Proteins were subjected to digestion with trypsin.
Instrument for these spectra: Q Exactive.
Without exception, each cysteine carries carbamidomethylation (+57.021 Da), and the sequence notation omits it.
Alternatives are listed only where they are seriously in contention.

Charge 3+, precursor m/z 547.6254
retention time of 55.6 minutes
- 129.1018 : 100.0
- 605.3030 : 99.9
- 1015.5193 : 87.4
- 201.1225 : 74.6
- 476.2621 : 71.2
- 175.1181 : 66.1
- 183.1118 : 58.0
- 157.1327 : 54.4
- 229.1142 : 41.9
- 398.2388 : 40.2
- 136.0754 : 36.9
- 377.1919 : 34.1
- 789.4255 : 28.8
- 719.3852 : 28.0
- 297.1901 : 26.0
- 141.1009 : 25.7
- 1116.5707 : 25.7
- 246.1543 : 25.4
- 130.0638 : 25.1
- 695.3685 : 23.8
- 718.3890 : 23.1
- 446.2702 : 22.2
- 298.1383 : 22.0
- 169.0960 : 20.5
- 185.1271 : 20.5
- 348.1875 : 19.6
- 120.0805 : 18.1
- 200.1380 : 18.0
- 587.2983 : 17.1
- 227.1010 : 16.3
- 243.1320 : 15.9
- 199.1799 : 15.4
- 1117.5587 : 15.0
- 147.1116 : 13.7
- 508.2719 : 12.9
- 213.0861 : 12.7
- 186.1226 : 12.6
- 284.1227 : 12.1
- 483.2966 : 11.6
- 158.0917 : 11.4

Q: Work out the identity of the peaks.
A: y1 +R 175.1181 | y2 +A 246.1543 | y3 +M 377.1919 | y4 +V 476.2621 | y5 +E 605.3030 | y6 +I 718.3890 | y7 +A 789.4255 | y9 +PE 1015.5193 | y9++ 508.2719 | y10 +T 1116.5707 | b2 +LD 229.1142 | y1-NH3 158.0917 | y5-H2O 587.2983 | a2 201.1225 | PA-CO internal 141.1009 | AI-CO internal 157.1327 | PA internal 169.0960 | AI internal 185.1271 | AK internal 200.1380 | DP internal 213.0861 | PE internal 227.1010 | IE internal 243.1320 | DPA internal 284.1227 | PAK internal 297.1901 | PEA internal 298.1383 | PAKT internal 398.2388

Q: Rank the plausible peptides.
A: LDPAKTPEAIEVMAR
How sure: 99%

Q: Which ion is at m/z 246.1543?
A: m/z: 246.1543 | Ion: y2 | Description: the last 2 residues (AR), charge 1+

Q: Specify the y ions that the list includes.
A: y1, y2, y3, y4, y5, y6, y7, y9 and y10.